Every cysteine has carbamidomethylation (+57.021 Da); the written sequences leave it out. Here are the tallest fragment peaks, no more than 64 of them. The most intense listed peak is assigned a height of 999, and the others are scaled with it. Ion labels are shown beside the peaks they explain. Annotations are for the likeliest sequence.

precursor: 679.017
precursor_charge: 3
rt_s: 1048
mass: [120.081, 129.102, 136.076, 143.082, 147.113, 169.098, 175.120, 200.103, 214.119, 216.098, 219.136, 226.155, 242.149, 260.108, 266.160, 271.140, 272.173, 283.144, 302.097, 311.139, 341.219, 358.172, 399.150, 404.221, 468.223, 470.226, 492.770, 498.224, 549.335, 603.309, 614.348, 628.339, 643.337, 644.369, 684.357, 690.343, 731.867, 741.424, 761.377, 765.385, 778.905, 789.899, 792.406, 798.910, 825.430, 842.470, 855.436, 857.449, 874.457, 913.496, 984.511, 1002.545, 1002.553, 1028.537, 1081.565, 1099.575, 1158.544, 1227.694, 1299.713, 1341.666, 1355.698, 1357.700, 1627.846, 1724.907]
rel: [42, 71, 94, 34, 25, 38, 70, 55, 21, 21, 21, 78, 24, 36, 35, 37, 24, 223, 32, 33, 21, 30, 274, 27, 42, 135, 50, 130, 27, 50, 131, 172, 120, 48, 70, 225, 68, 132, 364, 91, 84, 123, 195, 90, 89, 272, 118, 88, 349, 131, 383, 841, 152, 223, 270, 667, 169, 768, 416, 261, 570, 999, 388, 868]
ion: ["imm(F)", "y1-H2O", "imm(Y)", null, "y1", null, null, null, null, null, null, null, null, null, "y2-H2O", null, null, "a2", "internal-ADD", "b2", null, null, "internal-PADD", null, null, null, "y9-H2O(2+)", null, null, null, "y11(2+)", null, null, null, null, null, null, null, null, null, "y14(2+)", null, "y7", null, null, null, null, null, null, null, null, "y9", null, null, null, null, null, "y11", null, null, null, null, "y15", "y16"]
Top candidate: FYPADDVPKPLSHNAVHK [90%]
Modifications: none
Chemical formula: C94H139N25O26
Theoretical neutral mass: 2034.0323 Da
Share of listed intensity explained: 35%
Cleavages seen: 7 of 17
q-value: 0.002
Looks chimeric with: MQADATLPVEQR (2+), giving 175.120 is y1 | 260.108 is b2 | 628.339 is y5 | 741.424 is y6 | 842.470 is y7 | 1028.537 is y9 | 1099.575 is y10

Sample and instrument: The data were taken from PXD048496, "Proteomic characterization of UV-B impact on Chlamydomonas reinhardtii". organism=Chlamydomonas reinhardtii. The study examines how UV-B exposure changes the proteome of the green alga Chlamydomonas reinhardtii, with attention to photoprotection and light-harvesting complex proteins. Cells were exposed to UV-B or kept under a UV-B-blocking filter, both under dim white light, for 16 h, in three biological replicates each. The sample: material: cells, membrane-enriched pellet; treatment: control (UV-B blocked); time: 16 h; medium: High Salt Medium. Digestion enzyme: trypsin. Acquisition instrument: Q Exactive HF.